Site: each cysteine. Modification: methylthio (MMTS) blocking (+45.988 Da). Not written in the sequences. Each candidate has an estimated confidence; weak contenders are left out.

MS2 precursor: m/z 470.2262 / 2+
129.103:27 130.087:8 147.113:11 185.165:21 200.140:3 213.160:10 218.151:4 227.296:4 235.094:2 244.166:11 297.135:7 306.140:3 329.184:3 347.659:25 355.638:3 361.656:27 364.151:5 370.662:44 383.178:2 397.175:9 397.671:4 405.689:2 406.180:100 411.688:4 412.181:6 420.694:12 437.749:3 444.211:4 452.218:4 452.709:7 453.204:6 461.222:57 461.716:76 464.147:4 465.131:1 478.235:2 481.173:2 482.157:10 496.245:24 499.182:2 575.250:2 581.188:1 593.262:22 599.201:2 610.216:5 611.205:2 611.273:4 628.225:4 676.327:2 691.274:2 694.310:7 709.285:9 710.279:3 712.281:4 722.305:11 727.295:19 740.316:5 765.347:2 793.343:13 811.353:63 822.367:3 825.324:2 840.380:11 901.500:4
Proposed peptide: VLVENEAK plus a calcium ion in place of two protons (+37.947 Da), site not determined
Probability: 90%
Neutral mass: 938.438 Da
Assignments:
- y1-18, 129.103
- y1-17, 130.087
- y1, 147.113
- a2, 185.165
- y2-18, 200.140
- b2, 213.160
- y2, 218.151
- y3-18, 329.184
- y6-17^2, 355.638
- y6^2, 364.151
- y7-18^2, 411.688
- y7-17^2, 412.181
- y7^2, 420.694
- y4-17, 444.211
- precursor-18^2, 461.222
- precursor-17^2, 461.716
- b5-18, 575.250
- b5, 593.262
- y5-18, 610.216
- y5-17, 611.205
- y5, 628.225
- a6, 694.310
- y6-18, 709.285
- b6, 722.305
- y6, 727.295
- a7, 765.347
- b7, 793.343
- y7-18, 822.367
- y7, 840.380

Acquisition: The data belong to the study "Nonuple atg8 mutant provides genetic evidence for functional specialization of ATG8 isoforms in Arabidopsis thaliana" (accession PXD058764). The sample material stems from Arabidopsis thaliana. Recorded for this sample: strain: Col-0; material: seedlings, 7-day-old; extract: streptavidin pull-down of biotinylated proteins, on-bead trypsin digest. The proteins were cleaved with trypsin. MS/MS on Orbitrap Exploris 480, fragmentation by HCD.